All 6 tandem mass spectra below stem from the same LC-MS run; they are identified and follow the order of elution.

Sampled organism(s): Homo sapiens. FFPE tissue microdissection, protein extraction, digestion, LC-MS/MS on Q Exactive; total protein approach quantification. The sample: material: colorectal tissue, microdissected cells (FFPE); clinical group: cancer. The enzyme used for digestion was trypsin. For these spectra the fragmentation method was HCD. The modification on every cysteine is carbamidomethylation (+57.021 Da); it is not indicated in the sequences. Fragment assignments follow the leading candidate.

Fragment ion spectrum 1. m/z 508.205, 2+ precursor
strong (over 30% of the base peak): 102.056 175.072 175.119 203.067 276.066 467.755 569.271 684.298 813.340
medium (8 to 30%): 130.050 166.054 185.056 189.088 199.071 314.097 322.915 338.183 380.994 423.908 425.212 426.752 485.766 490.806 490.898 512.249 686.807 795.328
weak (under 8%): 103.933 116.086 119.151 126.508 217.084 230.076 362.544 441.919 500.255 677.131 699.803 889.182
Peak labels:
m/z 175.119: y1 +R
m/z 338.183: y2 +Y
m/z 425.212: y3 +S
m/z 512.249: y4 +S
m/z 569.271: y5 +G
m/z 684.298: y6 +D
m/z 813.340: y7 +Q[+0.9840]
m/z 203.067: b2 +DS
m/z 795.328: y7-H2O
m/z 185.056: b2-H2O
m/z 314.097: b3-H2O
m/z 175.072: a2
m/z 189.088: SQ[+0.9840]-CO internal
m/z 199.071: SQ[+0.9840]-H2O internal
m/z 217.084: SQ[+0.9840] internal
Proposed peptide: DSQ[+0.9840]DGSSYR, probability 99%
Intensity explained: 56%

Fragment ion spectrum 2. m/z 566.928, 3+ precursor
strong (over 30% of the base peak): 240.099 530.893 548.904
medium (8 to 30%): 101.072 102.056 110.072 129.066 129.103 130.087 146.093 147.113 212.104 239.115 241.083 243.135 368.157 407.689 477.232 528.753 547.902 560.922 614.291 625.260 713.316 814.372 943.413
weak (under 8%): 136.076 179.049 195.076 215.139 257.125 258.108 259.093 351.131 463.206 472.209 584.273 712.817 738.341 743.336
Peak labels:
m/z 147.113: y1 +K
m/z 477.232: y5
m/z 614.291: y6 +H
m/z 743.336: y7 +E
m/z 814.372: y8 +A
m/z 407.689: y8++
m/z 943.413: y9 +E
m/z 472.209: y9++
m/z 528.753: y10++ +L
m/z 257.125: b2 +QQ
m/z 129.103: y1-H2O
m/z 130.087: y1-NH3
m/z 463.206: y9-H2O++
m/z 584.273: y11-H2O++
m/z 712.817: y13-H2O++
m/z 713.316: y13-NH3++
m/z 240.099: b2-NH3
m/z 368.157: b3-NH3
m/z 625.260: b5-H2O
m/z 738.341: b6-H2O
m/z 101.072: a1
m/z 560.922: p-H2O+++
m/z 215.139: EL-CO internal
m/z 241.083: EE-H2O internal
m/z 243.135: EL internal
m/z 258.108: QE internal
m/z 259.093: EE internal
m/z 102.056: immonium E
m/z 110.072: immonium H
Proposed peptide: QQQEELEAEHGTGDK, probability 99%
Intensity explained: 59%

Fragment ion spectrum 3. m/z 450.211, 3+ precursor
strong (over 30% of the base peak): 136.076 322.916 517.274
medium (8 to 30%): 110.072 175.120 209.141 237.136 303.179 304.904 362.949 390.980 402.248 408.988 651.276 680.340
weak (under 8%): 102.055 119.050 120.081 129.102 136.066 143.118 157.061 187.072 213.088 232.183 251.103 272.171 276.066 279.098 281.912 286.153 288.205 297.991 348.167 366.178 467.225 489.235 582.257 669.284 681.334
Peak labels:
m/z 175.120: y1 +R
m/z 303.179: y2 +Q
m/z 402.248: y3 +V
m/z 517.274: y4 +D
m/z 680.340: y5 +Y
m/z 237.136: b2 +HV
m/z 366.178: b3 +E
m/z 467.225: b4 +T
m/z 582.257: b5 +N[+0.9840]
m/z 669.284: b6 +S
m/z 286.153: y2-NH3
m/z 348.167: b3-H2O
m/z 651.276: b6-H2O
m/z 209.141: a2
m/z 251.103: SY internal
m/z 279.098: YD internal
m/z 102.055: immonium E
m/z 110.072: immonium H
m/z 136.076: immonium Y
Proposed peptide: HVETN[+0.9840]SYDVQR, probability 99%
Intensity explained: 55%

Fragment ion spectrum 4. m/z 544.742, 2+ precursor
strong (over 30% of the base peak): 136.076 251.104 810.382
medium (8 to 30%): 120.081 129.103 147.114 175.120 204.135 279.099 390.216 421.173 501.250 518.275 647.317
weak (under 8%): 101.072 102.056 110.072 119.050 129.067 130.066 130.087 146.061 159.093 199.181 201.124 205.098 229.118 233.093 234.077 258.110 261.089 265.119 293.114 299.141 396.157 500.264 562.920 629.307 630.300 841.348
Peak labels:
m/z 147.114: y1 +K
m/z 204.135: y2 +G
m/z 390.216: y3 +W
m/z 518.275: y4 +Q
m/z 647.317: y5 +E
m/z 810.382: y6 +Y
m/z 279.099: b2 +N[+0.9840]Y
m/z 129.103: y1-H2O
m/z 130.087: y1-NH3
m/z 500.264: y4-H2O
m/z 501.250: y4-NH3
m/z 629.307: y5-H2O
m/z 261.089: b2-H2O
m/z 251.104: a2
m/z 258.110: EQ internal
m/z 265.119: YE-CO internal
m/z 293.114: YE internal
m/z 421.173: YEQ internal
m/z 101.072: immonium Q
m/z 102.056: immonium E
m/z 136.076: immonium Y
m/z 159.093: immonium W
Proposed peptide: N[+0.9840]YYEQWGK, probability 99%
Intensity explained: 81%

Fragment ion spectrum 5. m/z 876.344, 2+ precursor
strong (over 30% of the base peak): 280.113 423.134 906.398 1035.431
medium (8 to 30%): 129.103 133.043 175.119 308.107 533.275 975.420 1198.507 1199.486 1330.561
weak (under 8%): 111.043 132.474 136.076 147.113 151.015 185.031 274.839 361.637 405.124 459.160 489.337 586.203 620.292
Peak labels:
m/z 147.113: y1 +K
m/z 533.275: y5
m/z 906.398: y9
m/z 1198.507: y11 +YE
m/z 308.107: b2 +CF
m/z 423.134: b3 +D
m/z 129.103: y1-H2O
m/z 405.124: b3-H2O
m/z 133.043: a1
m/z 280.113: a2
m/z 136.076: immonium Y
Proposed peptide: CFDMYEGDNSGPMTK, probability 99%
Intensity explained: 68%

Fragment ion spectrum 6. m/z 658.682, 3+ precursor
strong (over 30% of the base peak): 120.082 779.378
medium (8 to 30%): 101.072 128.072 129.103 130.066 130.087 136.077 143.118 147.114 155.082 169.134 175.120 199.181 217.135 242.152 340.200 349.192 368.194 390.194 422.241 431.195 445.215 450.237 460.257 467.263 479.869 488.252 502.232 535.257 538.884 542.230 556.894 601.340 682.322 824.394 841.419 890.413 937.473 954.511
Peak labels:
m/z 147.114: y1 +K
m/z 349.192: y3 +AM
m/z 535.257: y5 +AD
m/z 682.322: y6 +F
m/z 779.378: y7 +P
m/z 390.194: y7++
m/z 155.082: b2 +GP
m/z 368.194: b4 +NV
m/z 467.263: b5 +V
m/z 841.419: b9
m/z 954.511: b10 +L
m/z 129.103: y1-H2O
m/z 130.087: y1-NH3
m/z 890.413: y8-NH3
m/z 445.215: y8-H2O++
m/z 450.237: b5-NH3
m/z 824.394: b9-NH3
m/z 937.473: b10-NH3
m/z 340.200: a4
m/z 242.152: LQ internal
m/z 431.195: PFAD internal
m/z 502.232: PFADA internal
m/z 101.072: immonium Q
m/z 120.082: immonium F
m/z 136.077: immonium Y
Proposed peptide: GPNVVGPYGLLQPFADAMK, probability 99%
Intensity explained: 75%